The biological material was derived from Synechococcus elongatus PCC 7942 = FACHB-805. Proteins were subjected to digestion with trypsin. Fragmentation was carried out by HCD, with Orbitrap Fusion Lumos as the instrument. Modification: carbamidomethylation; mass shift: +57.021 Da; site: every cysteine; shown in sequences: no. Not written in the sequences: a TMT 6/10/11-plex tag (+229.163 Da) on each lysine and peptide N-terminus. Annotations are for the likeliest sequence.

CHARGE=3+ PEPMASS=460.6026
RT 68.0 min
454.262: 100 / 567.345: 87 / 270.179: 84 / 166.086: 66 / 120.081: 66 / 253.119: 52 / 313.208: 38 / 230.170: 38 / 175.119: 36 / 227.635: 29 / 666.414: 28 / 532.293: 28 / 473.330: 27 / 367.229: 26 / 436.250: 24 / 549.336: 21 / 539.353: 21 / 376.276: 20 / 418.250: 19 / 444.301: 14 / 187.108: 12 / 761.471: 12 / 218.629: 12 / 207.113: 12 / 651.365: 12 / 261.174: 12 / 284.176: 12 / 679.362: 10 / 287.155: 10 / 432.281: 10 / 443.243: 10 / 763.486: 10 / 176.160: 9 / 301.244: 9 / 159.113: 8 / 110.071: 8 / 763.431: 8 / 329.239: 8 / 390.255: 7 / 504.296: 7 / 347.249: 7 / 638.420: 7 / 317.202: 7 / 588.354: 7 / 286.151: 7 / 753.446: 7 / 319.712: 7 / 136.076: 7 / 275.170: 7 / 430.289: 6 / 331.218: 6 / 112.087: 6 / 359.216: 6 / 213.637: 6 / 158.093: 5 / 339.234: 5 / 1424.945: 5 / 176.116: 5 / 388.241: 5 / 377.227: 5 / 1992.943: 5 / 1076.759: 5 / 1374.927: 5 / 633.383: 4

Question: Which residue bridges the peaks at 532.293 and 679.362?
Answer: Gap 147.069: phenylalanine (F), residue mass 147.068.

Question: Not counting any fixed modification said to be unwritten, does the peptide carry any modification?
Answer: Modifications to report: none.

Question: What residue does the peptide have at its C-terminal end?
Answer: K (lysine).

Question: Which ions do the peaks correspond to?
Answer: y1 +K (376.276), y2 +P (473.330), y3 +D (588.354), b1 +T (331.218), b2 +S (418.250), b3 +N (532.293), b4 +F (679.362), a2 (390.255), a3 (504.296), a4 (651.365), imm. F (120.081), cleaved tag (230.170)

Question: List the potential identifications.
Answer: TSNFLDPK 99%

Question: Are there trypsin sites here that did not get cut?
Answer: Zero.

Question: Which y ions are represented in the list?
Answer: y1, y2 and y3.

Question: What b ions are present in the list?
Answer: b1, b2, b3 and b4.